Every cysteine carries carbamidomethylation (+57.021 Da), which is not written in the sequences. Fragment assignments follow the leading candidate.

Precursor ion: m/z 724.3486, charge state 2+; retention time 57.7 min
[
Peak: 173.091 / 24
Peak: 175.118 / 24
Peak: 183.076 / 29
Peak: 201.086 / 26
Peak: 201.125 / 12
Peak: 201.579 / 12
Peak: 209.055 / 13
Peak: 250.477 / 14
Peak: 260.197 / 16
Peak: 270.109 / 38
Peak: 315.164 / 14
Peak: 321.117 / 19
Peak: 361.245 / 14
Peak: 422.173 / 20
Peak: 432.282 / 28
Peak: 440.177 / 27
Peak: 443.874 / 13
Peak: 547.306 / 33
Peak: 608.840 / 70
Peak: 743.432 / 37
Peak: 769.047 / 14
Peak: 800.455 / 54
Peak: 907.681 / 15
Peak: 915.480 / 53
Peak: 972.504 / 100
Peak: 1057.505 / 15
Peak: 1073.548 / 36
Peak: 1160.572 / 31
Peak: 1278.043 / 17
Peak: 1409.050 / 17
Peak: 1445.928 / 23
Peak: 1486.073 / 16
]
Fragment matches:
260.197 → y(2) +IK
361.245 → y(3) +T
432.282 → y(4) +A
547.306 → y(5) +D
743.432 → y(7) +PV
800.455 → y(8) +G
915.480 → y(9) +N[Deamidated]
972.504 → y(10) +G
1073.548 → y(11) +T
1160.572 → y(12) +S
201.086 → b(2) +EA
183.076 → b(2)-H2O
270.109 → b(3)-H2O
173.091 → a(2)
Best match: EASSTGN[Deamidated]GPVDATIK - almost certain, 99%
Mods: deamidation on N7 | Chemical formula: C59H98N16O26 | Calculated monoisotopic mass: 1446.6838 Da | Precursor mass error: -0.8 ppm | Intensity explained: 59% | Bonds covered: 11 of 14 | Source protein: 2-isopropylmalate synthase (leuA, O67862) | Species: Aquifex aeolicus | Residues the ladder does not order: E1-A2, P9-V10, I14-K15

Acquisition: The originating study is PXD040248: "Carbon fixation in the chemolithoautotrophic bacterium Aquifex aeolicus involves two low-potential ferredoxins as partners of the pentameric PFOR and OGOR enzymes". organism=Aquifex aeolicus. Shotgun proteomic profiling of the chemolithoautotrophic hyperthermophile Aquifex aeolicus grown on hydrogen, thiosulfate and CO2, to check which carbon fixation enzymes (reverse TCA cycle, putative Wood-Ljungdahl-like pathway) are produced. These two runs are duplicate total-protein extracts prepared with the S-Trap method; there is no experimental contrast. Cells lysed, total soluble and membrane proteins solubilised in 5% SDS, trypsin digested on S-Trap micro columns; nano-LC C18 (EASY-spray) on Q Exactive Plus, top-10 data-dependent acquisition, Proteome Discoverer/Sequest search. Conditions of this sample: strain: VF5; material: cells; medium: SME mineral medium with thiosulfate under H2/CO2; time: late exponential phase; extract: total protein extract (5% SDS), S-Trap digestion. The enzyme used for digestion was trypsin. The fragments were produced by HCD.